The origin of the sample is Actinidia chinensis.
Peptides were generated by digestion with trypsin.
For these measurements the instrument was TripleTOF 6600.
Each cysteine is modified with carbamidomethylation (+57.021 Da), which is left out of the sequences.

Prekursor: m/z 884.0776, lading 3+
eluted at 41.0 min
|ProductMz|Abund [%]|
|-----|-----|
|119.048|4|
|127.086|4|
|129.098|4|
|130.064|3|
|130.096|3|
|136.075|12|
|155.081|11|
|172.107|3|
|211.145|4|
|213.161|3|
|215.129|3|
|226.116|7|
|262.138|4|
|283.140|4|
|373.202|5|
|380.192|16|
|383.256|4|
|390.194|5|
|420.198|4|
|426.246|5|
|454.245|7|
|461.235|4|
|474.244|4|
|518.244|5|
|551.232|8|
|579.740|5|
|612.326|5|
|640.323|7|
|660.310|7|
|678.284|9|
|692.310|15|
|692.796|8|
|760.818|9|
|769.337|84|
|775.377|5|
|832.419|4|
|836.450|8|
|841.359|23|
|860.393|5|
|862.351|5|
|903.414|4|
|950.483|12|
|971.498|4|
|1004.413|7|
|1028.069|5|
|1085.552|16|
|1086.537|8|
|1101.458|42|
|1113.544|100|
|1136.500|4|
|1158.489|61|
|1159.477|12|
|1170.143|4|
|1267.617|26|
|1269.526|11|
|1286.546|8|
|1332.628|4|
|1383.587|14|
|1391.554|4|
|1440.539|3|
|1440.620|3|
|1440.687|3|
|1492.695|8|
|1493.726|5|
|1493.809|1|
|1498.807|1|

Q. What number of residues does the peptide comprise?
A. It contains 25 residues.

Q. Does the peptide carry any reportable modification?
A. No, none to report.

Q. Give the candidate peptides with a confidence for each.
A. WPIGWPVGGYPGPQGPYYCGAGADK
How sure: high
Lower-ranked matches: WPLGWPVGGYPGPQGPYYCGAGADK, very low

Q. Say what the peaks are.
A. {"internal-PG-28": 127.086, "Imm-Y": 136.075, "internal-PG": 155.081, "internal-PI": 211.145, "internal-PQ": 226.116, "y2": 262.138, "internal-GPQ": 283.140, "internal-PGPQ": 380.192, "y4": 390.194, "a4": 426.246, "b4": 454.245, "y5": 461.235, "y10^2+": 551.232, "y11^2+": 579.740, "a5": 612.326, "b5": 640.323, "y7": 678.284, "y13^2+": 692.310, "y15-17^2+": 760.818, "y15^2+": 769.337, "b7": 836.450, "y8": 841.359, "b9": 950.483, "y9": 1004.413, "a10": 1085.552, "y10": 1101.458, "b10": 1113.544, "y11": 1158.489, "b12": 1267.617, "y12-17": 1269.526, "y12": 1286.546, "y13": 1383.587, "y14": 1440.620}

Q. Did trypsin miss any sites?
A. None.

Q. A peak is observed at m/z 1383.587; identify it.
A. mz=1383.587; ion=y13; description=the last 13 residues (PQGPYYCGAGADK), charge 1+

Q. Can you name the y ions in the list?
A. y2, y4, y5, y7, y8, y9, y10, y11, y12, y13, y14 and y15.